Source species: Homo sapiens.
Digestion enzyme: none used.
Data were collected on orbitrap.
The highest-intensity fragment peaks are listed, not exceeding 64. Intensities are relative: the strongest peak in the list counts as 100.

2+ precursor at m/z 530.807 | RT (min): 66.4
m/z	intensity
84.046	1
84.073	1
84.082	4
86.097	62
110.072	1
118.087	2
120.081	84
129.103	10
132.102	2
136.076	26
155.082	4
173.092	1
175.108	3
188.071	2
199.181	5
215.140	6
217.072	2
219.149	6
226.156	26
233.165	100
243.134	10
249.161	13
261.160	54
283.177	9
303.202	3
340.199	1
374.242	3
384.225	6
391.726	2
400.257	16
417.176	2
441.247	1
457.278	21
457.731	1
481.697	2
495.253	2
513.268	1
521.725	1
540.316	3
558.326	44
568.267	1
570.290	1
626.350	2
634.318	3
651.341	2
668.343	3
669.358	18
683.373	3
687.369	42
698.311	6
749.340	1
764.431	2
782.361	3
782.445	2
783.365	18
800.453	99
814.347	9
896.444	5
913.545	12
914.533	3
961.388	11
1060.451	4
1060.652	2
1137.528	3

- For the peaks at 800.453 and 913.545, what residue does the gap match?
  The gap is 113.092, which matches leucine or isoleucine (L/I), residue mass 113.084.

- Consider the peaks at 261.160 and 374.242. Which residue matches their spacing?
  The interval measures 113.082 and matches leucine or isoleucine (L/I), residue mass 113.084.

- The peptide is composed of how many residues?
  It contains 10 residues.

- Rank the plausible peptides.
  {"FLIETGPKGV": "99%"}

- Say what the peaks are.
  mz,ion
84.046,imm. E-H2O
84.082,imm. K-NH3
86.097,imm. L/I
118.087,y1
120.081,imm. F
155.082,internal GP
175.108,y2
215.140,internal IE-CO
226.156,internal PK
233.165,a2
243.134,internal IE
261.160,b2
283.177,internal GPK
303.202,y3
340.199,internal GPKG
374.242,b3
384.225,internal TGPK
391.726,y8-H2O 2+
400.257,y4
457.278,y5
540.316,y6-H2O
558.326,y6
669.358,y7-H2O
687.369,y7
782.445,y8-H2O
800.453,y8
913.545,y9

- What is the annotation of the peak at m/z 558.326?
  The ion y6 gives the peak at m/z 558.326; it corresponds to the last 6 residues (TGPKGV), charge 1+.

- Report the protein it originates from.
  Tensin-2 (TNS2, Q63HR2), residues 1202 to 1211.

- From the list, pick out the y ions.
  y1, y2, y3, y4, y5, y6, y7, y8 and y9.